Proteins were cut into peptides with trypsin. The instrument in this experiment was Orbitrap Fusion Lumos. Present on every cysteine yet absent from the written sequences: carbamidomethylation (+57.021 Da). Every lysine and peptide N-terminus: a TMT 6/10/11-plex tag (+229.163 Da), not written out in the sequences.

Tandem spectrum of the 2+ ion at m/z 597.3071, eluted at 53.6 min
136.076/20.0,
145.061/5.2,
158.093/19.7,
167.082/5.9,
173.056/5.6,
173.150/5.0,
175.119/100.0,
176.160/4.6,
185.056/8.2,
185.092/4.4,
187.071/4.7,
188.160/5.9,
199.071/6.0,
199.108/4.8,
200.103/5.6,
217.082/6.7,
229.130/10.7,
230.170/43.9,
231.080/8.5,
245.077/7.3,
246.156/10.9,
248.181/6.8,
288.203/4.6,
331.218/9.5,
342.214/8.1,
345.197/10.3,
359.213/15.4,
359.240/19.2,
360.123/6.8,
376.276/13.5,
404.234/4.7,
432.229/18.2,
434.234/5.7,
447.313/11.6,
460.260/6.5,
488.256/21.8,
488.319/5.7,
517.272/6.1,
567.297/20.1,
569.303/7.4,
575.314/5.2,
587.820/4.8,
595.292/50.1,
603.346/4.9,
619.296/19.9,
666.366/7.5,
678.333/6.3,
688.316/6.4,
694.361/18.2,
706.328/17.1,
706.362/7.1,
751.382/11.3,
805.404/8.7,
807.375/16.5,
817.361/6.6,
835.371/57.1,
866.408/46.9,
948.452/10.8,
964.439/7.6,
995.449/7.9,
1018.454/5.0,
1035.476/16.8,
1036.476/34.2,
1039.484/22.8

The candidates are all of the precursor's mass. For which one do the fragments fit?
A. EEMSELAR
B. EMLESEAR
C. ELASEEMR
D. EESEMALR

Best fit: A
Totals of matched b and y ions: 11 for A, 5 for B, 2 for C and 7 for D.

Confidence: 99%
Marked peaks: 158.093 [y1-NH3+], 175.119 [y1+], 229.130 [y2-NH3+], 230.170 [tag ion], 246.156 [y2+], 331.218 [a1+], 342.214 [y3-NH3+], 359.213 [b1+], 359.240 [y3+], 460.260 [a2+], 488.256 [b2+], 575.314 [y5+], 619.296 [b3+], 678.333 [a4+], 688.316 [b4-H2O+], 706.328 [b4+], 706.362 [y6+], 807.375 [a5+], 817.361 [b5-H2O+], 835.371 [b5+], 948.452 [b6+]